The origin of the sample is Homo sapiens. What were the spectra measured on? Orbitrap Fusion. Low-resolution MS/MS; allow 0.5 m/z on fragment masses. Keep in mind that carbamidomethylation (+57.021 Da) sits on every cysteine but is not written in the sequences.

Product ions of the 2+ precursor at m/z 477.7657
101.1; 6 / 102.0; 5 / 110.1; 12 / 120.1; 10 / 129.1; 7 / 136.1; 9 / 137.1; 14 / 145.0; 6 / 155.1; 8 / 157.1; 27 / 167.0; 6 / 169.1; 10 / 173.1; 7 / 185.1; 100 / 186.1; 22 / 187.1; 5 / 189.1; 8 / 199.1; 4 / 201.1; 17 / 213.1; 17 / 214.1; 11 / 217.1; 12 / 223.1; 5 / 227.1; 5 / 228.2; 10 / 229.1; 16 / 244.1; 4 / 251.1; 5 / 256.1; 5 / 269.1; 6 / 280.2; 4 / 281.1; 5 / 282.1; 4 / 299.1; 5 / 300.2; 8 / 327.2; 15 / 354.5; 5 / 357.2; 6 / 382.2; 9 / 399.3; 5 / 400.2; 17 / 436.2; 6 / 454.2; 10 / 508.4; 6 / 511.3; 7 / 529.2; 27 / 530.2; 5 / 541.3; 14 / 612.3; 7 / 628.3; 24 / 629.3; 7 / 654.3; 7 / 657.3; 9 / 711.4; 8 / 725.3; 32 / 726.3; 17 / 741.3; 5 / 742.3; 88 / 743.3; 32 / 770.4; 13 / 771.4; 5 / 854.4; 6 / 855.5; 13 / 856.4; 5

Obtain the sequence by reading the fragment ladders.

The neutral mass of the precursor (m/z 477.7657, 2+) is 953.517 Da.

y ladder (C-terminus first), start = water + proton (19.018):
y 400.2: +381.2 = a gap (residues unknown)
y 529.2: +129.0 = E
y 628.3: +99.1 = V
y 742.3: +114.0 = N
y 855.5: +113.2 = L/I
From: last y ion; to: whole peptide (MH+); difference: 99.0 = V

b series read N-terminus first; origin at a proton (1.007):
b2 213.1: +212.1 = a gap that may be D + P, or L/I + V (this step gives no order)
b3 327.2: +114.1 = N
b 770.4: +443.2 = a gap (residues unknown)
From the final b ion to the whole peptide (MH+ minus water): 166.1 = a gap (residues unknown)

b 770.4 plus y 400.2 differs from the neutral mass plus two protons by 215.1 = a gap that may be K/Q + S, or N + T (this step gives no order)

These steps get as far as VLNVE{215.1}{166.1}, leaving the gaps open. Any L could be I.

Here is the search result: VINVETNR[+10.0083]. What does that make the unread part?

- TN: calculated 215.091, observed 215.1
- R[+10.0083]: calculated 166.109, observed 166.1
The whole peptide comes to 953.517 Da, against 953.517 measured.

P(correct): 0.99
Assigned peaks:
185.1 → y1 or a2
742.3 → y6
725.3 → y6-NH3
743.3 → y6 13C
529.2 → y4
628.3 → y5
213.1 → b2
400.2 → y3
726.3 → y6-NH3 13C
327.2 → b3
770.4 → b7
855.5 → y7
382.2 → y3-H2O
629.3 → y5 13C
511.3 → y4-H2O
167.0 → y1-H2O
281.1 → y2-H2O
530.2 → y4 13C
856.4 → y7 13C
771.4 → b7 13C